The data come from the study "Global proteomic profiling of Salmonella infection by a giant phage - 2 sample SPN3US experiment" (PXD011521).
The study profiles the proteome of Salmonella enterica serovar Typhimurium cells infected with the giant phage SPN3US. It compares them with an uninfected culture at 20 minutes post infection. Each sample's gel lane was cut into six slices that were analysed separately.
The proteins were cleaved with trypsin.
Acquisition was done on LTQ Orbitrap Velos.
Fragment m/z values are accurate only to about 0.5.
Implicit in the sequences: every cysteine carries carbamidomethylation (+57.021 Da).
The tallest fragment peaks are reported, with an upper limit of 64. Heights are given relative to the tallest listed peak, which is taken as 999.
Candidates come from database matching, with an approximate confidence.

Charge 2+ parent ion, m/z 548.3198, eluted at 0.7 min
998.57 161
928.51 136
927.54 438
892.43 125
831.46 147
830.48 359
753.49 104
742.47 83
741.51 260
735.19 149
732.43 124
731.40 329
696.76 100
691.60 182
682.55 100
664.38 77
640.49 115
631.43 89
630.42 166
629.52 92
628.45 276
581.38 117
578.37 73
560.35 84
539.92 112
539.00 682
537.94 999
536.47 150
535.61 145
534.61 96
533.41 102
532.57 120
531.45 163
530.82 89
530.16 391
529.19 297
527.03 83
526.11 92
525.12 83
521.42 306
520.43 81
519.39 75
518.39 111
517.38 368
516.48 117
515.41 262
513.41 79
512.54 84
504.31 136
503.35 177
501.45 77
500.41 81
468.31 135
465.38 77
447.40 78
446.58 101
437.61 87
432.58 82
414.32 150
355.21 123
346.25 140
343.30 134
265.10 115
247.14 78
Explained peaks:
mz,ion
927.54,y9
628.45,y6
515.41,y5
741.51,y7
998.57,y10
414.32,y4
928.51,y9 iso1
468.31,b5
343.30,y3
355.21,b4
581.38,b6
516.48,y5 iso1
753.49,b8
682.55,b7
629.52,y6 iso1
742.47,y7 iso1
664.38,b7-H2O
Likeliest peptide: PAGELLTAPVK - very strong, 99%
Calculated mass: 1094.6336 Da
Bonds covered: 7 of 10
Observed mass: 1094.625 Da